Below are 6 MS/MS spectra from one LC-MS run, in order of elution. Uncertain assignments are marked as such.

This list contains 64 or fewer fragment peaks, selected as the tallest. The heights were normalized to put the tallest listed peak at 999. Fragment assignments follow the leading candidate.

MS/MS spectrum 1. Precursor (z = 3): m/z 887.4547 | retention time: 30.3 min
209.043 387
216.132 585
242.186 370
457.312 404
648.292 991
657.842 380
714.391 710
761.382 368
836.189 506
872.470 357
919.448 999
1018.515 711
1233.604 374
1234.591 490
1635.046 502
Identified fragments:
- 648.29: y6
- 761.38: y7
- 919.45: y9
- 1018.52: y10
- 1233.60: y12
- 242.19: b2
- 457.31: b4
- 714.39: b6
- 657.84: b11++
- 216.13: int SK
Possible peptides:
- KLSKPC(+57.02)QNKTEISQVGTISANNDK: high, 90%
Precursor mass error: -6.6 ppm
Backbone bonds with an ion: 9 of 23

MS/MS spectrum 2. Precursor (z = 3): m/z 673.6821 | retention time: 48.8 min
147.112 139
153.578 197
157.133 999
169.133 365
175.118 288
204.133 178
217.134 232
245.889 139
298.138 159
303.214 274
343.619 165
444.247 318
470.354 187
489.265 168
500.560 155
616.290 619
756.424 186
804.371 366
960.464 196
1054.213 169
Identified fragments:
- 147.11: y1
- 204.13: y2
- 616.29: y6
- 804.37: y8
- 960.46: y10
- 489.27: b5
- 756.42: b8
Possible peptides:
- KATSTPVAVGFGVSTPEDAGK: high, 90%
Precursor mass error: -3.7 ppm
Backbone bonds with an ion: 7 of 20

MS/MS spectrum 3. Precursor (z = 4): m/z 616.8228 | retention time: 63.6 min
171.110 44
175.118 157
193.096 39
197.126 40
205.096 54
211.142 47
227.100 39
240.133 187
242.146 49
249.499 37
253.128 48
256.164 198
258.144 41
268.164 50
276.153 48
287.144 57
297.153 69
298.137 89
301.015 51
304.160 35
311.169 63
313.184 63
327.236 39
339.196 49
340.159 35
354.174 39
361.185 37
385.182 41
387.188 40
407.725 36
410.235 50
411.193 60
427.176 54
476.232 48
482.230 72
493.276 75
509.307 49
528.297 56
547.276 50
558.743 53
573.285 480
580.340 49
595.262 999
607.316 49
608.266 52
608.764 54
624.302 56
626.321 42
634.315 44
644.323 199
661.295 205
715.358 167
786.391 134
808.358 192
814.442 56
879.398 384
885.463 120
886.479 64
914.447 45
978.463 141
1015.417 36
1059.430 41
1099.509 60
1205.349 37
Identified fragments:
- 276.15: y2
- 476.23: y4
- 573.29: y5
- 287.14: y5++
- 644.32: y6
- 715.36: y7
- 786.39: y8
- 914.45: y10
- 634.32: y15++
- 205.10: b2
- 304.16: b3
- 547.28: b6
- 814.44: b9
- 885.46: b10
- 258.14: y2-H2O
- 387.19: y3-H2O
- 626.32: y6-H2O
- 385.18: y8-NH3++
- 240.13: int AAP
- 268.16: int APV
- 297.15: int PAAG
- 298.14: int PAE
- 311.17: int AAAP
- 313.18: int AVAA
- 354.17: int PAAGG
- 411.19: int PAAGGG
- 427.18: int PAEE
- 509.31: int PVAVAA
Possible peptides:
- FGVTAAAPVAVAAAPAAGGGAAAAPAEEK: high, 90%
Precursor mass error: -5.5 ppm
Backbone bonds with an ion: 13 of 28

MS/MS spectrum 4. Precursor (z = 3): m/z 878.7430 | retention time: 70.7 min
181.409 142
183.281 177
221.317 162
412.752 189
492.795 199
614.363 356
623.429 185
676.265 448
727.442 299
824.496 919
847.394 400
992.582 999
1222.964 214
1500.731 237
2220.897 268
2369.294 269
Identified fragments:
- 614.36: y6
- 727.44: y7
- 824.50: y8
- 412.75: y8++
- 992.58: y10
Possible peptides:
- VGDGDTGLNTGGM(+15.99)GAYC(+57.02)PAPLGTPALR: low, 60%
- something unlisted: low, 40%

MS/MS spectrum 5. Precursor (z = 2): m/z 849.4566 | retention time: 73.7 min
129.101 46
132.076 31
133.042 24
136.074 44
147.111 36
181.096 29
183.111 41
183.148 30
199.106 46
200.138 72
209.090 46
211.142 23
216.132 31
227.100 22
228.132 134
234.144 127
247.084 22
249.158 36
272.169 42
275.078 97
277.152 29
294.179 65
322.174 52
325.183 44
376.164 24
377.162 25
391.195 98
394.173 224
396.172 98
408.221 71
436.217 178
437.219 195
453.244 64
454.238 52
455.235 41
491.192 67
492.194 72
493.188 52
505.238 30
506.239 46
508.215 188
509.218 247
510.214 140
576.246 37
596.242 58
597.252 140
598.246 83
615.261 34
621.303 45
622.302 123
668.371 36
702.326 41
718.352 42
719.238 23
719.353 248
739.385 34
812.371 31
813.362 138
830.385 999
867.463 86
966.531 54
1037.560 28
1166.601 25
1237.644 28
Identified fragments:
- 272.17: y2
- 668.37: y6
- 867.46: y9
- 966.53: y10
- 1037.56: y11
- 1166.60: y12
- 1237.64: y13
- 277.15: b2
- 249.16: a2
- 136.07: immonium Y
Possible peptides:
- YLLAAEAVGAAPLGEPR: high, 90%
Precursor mass error: -9.5 ppm
Backbone bonds with an ion: 8 of 16

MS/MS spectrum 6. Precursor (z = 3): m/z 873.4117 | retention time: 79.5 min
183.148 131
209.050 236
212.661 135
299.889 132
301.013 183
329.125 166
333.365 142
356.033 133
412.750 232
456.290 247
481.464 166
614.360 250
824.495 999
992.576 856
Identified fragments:
- 456.29: y4
- 614.36: y6
- 824.50: y8
- 412.75: y8++
- 992.58: y10
- 329.13: int C(+57.02)PA
Possible peptides:
- VGDGDTGLNTGGMGAYC(+57.02)PAPLGTPALR: low, 60%
- something unlisted: low, 40%

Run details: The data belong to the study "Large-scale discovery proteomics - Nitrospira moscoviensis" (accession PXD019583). Taxon: Nitrospira moscoviensis. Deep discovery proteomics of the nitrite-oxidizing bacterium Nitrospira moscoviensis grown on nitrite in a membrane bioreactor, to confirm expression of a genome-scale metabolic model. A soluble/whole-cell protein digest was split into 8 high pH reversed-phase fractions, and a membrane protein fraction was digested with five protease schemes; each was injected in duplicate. Sample details: run type: fraction series; strain: M-1; genome: NZ_CP011801.1; material: cells; medium: NOB mineral salts medium with nitrite; setting: membrane bioreactor, steady state; extract: soluble protein fraction, high pH reversed-phase fractionated; fraction: high pH fraction 5. The proteins were cleaved with trypsin. Spectra were acquired on Q Exactive.